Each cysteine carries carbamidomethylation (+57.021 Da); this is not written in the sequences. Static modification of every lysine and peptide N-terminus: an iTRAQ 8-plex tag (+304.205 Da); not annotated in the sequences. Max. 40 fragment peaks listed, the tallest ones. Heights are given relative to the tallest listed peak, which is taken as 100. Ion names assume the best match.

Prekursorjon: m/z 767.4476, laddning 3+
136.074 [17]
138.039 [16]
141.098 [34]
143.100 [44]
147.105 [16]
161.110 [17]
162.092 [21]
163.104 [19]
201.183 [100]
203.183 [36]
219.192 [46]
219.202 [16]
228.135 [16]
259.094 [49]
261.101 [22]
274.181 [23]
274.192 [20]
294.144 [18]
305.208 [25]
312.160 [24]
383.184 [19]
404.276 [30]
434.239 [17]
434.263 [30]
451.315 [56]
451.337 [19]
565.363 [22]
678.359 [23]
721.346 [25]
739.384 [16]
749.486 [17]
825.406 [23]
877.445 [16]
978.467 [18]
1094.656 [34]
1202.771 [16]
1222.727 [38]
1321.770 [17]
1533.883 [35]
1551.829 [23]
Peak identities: 434.263 b1, 451.315 y1, 565.363 y2, 749.486 y4, 1094.656 b4, 1222.727 b5, 1321.770 b6, 1533.883 b8-H2O
Hits:
1. EKVEQVTEALNK (probable, 90%)
Chemical formula: C80[13C]21H174N25[15N]3O31
Error: -13.3 ppm
Matched intensity: 23%
Bonds covered: 7 of 11
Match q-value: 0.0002
Taxon: Arachis hypogaea
Residues whose order the peaks leave open: K2-E4, T7-E8, A9-L10

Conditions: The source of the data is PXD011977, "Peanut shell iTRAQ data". The biological source of the sample is Arachis hypogaea. The sample: run type: fraction series; material: shell; extract: high-pH reversed-phase peptide fraction; itraq channels: mixed treatment conditions. Enzyme used for proteolysis: trypsin. Instrument | TripleTOF 5600.